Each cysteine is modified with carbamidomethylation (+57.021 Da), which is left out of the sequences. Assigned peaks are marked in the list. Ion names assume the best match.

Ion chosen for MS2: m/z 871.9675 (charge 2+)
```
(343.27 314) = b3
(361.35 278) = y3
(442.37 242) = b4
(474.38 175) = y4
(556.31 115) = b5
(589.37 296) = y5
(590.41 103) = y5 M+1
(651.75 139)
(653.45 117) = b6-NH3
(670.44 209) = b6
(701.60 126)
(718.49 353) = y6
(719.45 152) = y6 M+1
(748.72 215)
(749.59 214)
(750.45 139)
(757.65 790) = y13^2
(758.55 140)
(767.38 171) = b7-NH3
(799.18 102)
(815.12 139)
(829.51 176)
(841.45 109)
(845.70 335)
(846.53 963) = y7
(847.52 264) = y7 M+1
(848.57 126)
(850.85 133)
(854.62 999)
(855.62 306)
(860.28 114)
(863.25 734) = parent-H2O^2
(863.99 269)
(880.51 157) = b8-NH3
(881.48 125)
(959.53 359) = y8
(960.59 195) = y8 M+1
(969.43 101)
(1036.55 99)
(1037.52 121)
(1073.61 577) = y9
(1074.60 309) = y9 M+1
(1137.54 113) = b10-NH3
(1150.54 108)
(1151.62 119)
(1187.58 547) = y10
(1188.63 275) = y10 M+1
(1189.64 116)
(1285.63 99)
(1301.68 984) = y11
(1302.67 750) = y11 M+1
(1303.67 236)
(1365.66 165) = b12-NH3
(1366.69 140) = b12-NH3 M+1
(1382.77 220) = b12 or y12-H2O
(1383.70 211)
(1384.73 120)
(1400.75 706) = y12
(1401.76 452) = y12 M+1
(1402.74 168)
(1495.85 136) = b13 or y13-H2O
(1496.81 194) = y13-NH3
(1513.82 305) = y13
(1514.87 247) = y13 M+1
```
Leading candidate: TQIVNNNIQEDLLTK, 0.99
Modified residues: none | Formula: C74H127N21O27 | Intensity explained: 69% | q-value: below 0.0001 | Measured neutral mass: 1741.920 Da

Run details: The sample is from Magallana gigas. Sample details: material: gill mitochondria; extract: phosphoprotein-enriched mitochondrial proteins. Protease: trypsin. MS2 resolution: low (0.5 m/z tolerance).